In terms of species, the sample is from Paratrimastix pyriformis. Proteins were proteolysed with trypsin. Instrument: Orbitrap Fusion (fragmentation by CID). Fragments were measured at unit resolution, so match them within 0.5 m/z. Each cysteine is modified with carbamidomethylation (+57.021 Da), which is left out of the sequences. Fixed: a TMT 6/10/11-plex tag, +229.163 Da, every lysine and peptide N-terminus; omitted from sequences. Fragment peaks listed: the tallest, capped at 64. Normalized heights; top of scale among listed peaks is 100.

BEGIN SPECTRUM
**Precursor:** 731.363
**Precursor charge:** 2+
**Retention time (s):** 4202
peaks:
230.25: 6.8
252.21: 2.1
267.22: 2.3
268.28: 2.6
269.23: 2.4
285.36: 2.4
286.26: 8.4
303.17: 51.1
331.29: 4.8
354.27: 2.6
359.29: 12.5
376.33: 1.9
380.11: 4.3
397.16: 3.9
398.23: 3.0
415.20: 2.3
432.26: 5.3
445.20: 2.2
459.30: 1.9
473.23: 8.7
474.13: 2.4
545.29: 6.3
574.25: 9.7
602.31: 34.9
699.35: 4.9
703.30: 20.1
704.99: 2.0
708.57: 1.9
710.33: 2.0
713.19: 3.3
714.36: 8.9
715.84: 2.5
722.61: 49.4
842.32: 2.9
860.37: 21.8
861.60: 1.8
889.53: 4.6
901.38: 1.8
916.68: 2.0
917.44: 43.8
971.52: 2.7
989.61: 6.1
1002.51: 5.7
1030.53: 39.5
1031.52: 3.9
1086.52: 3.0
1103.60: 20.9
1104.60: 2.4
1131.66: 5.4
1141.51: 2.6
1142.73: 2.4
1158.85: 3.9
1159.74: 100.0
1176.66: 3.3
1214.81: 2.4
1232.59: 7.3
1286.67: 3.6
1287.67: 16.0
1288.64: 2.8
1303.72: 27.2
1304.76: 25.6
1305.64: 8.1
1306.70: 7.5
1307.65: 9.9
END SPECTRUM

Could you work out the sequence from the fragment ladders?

Taking the precursor at m/z 731.363 with its charge of 2+, we get a neutral mass of 1460.711 Da.

y ions: C-terminus first, starting mass water plus a proton (19.018):
y2 303.17: +284.15 = possibly F + H, or H + M(+15.99), or Q + R (order not shown)
y3 432.26: +129.09 = E
y4 545.29: +113.03 = L/I
y6 860.37: +315.08 = possibly E + W (order not shown)
y7 989.61: +129.24 = E
y8 1103.60: +113.99 = N
The last y ion falls 358.12 short of MH+, which corresponds to E with the terminal +229.16

The b series is read from the N-terminus and starts from a proton (1.007):
b1 359.29: +358.28 = E with the terminal +229.16
b2 473.23: +113.94 = N
b3 602.31: +129.08 = E
b5 917.44: +315.13 = possibly E + W (order not shown)
b6 1030.53: +113.09 = L/I
b7 1159.74: +129.21 = E
b8 1287.67: +127.93 = Q
Subtract the last b ion from the whole peptide (MH+, less water): 156.04 = R

The steps fix ENE<gap 315.13>LEQR, where a mass stands for residues that they leave open. Any L could be I.

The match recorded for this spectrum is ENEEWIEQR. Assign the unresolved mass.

315.13: EW, 315.122 by calculation
Its calculated mass is 1460.710 Da, and the precursor gives 1460.711.

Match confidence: 99%
Explained peaks:
286.26,y2-NH3
303.17,y2
331.29,a1
359.29,b1
415.20,y3-NH3
432.26,y3
445.20,a2
473.23,b2
474.13,b2 M+1
545.29,y4
574.25,a3
602.31,b3
703.30,a4
714.36,b4-NH3 or y5-NH3
722.61,p-H2O²⁺
860.37,y6
889.53,a5
917.44,b5
971.52,y7-H2O
989.61,y7
1002.51,a6
1030.53,b6
1031.52,b6 M+1
1086.52,y8-NH3
1103.60,y8
1104.60,y8 M+1
1131.66,a7
1141.51,b7-H2O
1159.74,b7
1287.67,b8
1288.64,b8 M+1